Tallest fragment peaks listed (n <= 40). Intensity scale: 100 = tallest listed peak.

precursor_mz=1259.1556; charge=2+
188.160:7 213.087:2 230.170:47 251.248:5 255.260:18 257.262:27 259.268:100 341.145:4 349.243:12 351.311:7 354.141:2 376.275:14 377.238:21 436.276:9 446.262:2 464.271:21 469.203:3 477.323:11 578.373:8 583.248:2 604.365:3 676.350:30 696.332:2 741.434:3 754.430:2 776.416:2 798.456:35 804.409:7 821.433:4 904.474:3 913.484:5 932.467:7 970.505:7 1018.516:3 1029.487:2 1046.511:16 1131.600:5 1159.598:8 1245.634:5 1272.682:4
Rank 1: [+229.1629]-FSPDQQNLIFQGDGYTTK[+229.1629], very strong
Modified residues: a TMT 6/10/11-plex tag on the N-terminus and a TMT 6/10/11-plex tag on K18
Elemental formula: C108[13C]8H175N25[15N]2O35
Error: +0.5 ppm
Neutral mass: 2516.297 Da
Order not shown by the fragments: P3-D4, F10-Q11
Marked peaks: 376.275: y1+, 477.323: y2+, 578.373: y3+, 741.434: y4+, 798.456: y5+, 913.484: y6+, 970.505: y7+, 1245.634: y9+, 377.238: b1+, 464.271: b2+, 676.350: b4+, 804.409: b5+, 932.467: b6+, 1046.511: b7+, 1159.598: b8+, 1272.682: b9+, 1018.516: y16-H2O++, 446.262: b2-H2O+, 1029.487: b7-NH3+, 349.243: a1+, 436.276: a2+, 776.416: a5+, 904.474: a6+, 1131.600: a8+, 213.087: internal-PD, 341.145: internal-PDQ, 469.203: internal-PDQQ, 583.248: internal-PDQQN, 696.332: internal-PDQQNL, 230.170: intact tag

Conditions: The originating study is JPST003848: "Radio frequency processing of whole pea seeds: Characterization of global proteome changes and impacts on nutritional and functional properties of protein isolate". Sampled organism(s): Lathyrus oleraceus subsp. oleraceus. Sample details: material: seed protein isolate. Proteins were proteolysed with trypsin. The instrument in this experiment was Q Exactive.